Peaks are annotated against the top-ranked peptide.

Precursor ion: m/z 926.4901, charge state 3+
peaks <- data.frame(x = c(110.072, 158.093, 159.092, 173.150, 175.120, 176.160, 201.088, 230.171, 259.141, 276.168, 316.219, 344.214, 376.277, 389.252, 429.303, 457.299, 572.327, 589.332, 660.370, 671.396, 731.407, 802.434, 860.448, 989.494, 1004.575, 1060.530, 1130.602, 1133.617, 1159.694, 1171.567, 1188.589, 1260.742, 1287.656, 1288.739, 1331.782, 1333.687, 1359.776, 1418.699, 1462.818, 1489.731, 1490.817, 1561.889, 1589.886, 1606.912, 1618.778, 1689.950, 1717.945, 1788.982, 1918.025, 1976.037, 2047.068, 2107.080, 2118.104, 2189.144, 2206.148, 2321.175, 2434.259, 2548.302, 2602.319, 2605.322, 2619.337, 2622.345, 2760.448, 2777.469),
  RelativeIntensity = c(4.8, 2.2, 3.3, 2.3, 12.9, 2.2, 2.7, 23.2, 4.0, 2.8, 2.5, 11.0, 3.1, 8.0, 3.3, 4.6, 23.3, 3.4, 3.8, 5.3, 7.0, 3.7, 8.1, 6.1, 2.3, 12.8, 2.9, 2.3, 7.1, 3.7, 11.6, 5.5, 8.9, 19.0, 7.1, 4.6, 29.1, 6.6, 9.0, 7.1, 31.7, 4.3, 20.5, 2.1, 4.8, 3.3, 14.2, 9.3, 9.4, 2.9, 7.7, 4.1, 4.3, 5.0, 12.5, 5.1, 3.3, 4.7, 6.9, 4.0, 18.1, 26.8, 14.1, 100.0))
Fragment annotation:
* 175.120 = y1
* 276.168 = y2
* 389.252 = y3
* 589.332 = y5
* 660.370 = y6
* 731.407 = y7
* 860.448 = y8
* 989.494 = y9
* 1060.530 = y10
* 1188.589 = y11
* 1287.656 = y12
* 1418.699 = y13
* 1489.731 = y14
* 1618.778 = y15
* 1976.037 = y16
* 2107.080 = y17
* 2206.148 = y18
* 2321.175 = y19
* 2434.259 = y20
* 344.214 = b1
* 457.299 = b2
* 572.327 = b3
* 671.396 = b4
* 802.434 = b5
* 1159.694 = b6
* 1288.739 = b7
* 1359.776 = b8
* 1490.817 = b9
* 1589.886 = b10
* 1717.945 = b11
* 1788.982 = b12
* 1918.025 = b13
* 2047.068 = b14
* 2118.104 = b15
* 2189.144 = b16
* 1130.602 = b17++
* 158.093 = y1-NH3
* 259.141 = y2-NH3
* 1171.567 = y11-NH3
* 316.219 = a1
* 429.303 = a2
* 1260.742 = a7
* 1331.782 = a8
* 1462.818 = a9
* 1561.889 = a10
* 1689.950 = a11
* 2777.469 = parent
* 201.088 = internal EA
* 230.171 = cleaved tag
Suggested sequence: [+229.1629]-NLDVMK[+229.1629]EAMVQAEEAAAEITR
Reliability: high
PTMs: a TMT 6/10/11-plex tag on the N-terminus and a TMT 6/10/11-plex tag on K6 | Elemental formula: C112[13C]8H203N29[15N]2O39S2 | Monoisotopic mass: 2776.4505 Da | Precursor error: -0.7 ppm | Bonds covered: 20 of 20 | Measured neutral mass: 2776.448 Da | Residues whose order the peaks leave open: none

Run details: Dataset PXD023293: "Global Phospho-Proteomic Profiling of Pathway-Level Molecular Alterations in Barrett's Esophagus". Species: Homo sapiens. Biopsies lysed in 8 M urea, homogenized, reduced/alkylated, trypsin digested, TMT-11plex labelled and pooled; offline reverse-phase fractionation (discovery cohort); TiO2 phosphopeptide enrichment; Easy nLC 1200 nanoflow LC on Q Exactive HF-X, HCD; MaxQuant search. Sample conditions: material: esophageal biopsy; multiplexed: Barrett's esophagus, paired adjacent normal and non-Barrett's control biopsies. Digestion protease: trypsin. Mass spectrometer used: Q Exactive HF-X. Fragments with a clear isotope pattern were recalculated as singly charged ions.